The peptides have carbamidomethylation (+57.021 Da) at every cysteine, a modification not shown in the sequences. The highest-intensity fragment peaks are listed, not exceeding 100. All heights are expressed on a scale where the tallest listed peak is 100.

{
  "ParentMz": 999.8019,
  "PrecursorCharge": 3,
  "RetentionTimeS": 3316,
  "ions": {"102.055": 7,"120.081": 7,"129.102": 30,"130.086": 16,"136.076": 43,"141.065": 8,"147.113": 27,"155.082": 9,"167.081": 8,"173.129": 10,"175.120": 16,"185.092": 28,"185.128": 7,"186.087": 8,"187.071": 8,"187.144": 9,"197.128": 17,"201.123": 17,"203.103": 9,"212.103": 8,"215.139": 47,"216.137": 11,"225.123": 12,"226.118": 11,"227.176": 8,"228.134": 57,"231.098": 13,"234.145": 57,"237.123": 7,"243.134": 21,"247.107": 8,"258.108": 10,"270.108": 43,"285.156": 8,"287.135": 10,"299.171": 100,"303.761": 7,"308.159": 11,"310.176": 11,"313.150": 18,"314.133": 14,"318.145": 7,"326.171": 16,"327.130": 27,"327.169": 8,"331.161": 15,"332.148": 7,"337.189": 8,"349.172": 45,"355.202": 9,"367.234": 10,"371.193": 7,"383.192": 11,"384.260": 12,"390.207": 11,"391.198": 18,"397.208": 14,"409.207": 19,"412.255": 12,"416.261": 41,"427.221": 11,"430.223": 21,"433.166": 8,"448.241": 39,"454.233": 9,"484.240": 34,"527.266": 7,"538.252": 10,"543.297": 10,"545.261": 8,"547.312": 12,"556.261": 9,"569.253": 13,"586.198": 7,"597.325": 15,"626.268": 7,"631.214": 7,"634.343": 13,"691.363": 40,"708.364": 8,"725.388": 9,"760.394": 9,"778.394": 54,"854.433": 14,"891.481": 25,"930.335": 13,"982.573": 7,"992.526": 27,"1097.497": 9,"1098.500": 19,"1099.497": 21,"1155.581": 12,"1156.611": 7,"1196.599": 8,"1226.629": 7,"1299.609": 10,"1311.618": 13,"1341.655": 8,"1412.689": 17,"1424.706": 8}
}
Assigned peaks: b3+ at 299.171, b2+ at 228.134, y2+ at 234.145, y8+ at 778.394, internal TL at 215.139, y3+ at 349.172, imm Y at 136.076, internal PGD at 270.108, y7+ at 691.363, y4+ at 448.241, y1-H2O+ at 129.102, internal GPGD at 327.130, y1+ at 147.113, y10+ at 992.526, y9+ at 891.481, internal LS at 201.123, internal TL-H2O at 197.128, y14+ at 1412.689, y1-NH3+ at 130.086, y3-H2O+ at 331.161, internal PGDIAD at 569.253, y6+ at 634.343, b4+ at 412.255, y11+ at 1155.581, a4+ at 384.260, y5+ at 547.312, internal PGDI at 383.192, y2-H2O+ at 216.137, internal ADA at 258.108, internal LS-CO at 173.129, b5+ at 543.297, internal PGDIA at 454.233, internal GP at 155.082, internal TL-CO at 187.144, internal NA at 186.087, internal AD at 187.071, y13+ at 1341.655, internal GPG at 212.103, y3-NH3+ at 332.148, internal IADA at 371.193, internal AL at 185.128, y12+ at 1226.629
Possible sequences:
  LNALMGGGGACGSGPGDIADAYTLSGSVVDSK	99%
Modified residues: only the fixed ones | Theoretical neutral mass: 2996.3856 Da | Explained intensity: 58% | Cleavages seen: 18 of 31 | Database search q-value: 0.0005 | Source protein: Neuroligin (Nlg2, Q6NR70) | Location: 1022-1053 | Organism: Drosophila melanogaster

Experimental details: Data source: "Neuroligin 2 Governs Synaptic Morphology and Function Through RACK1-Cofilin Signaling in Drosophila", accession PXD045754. Taxon: Drosophila melanogaster. The sample: extract: affinity pull-down. The protein sample was treated with trypsin for digestion. Instrument used: Q Exactive. Fragmentation used: HCD.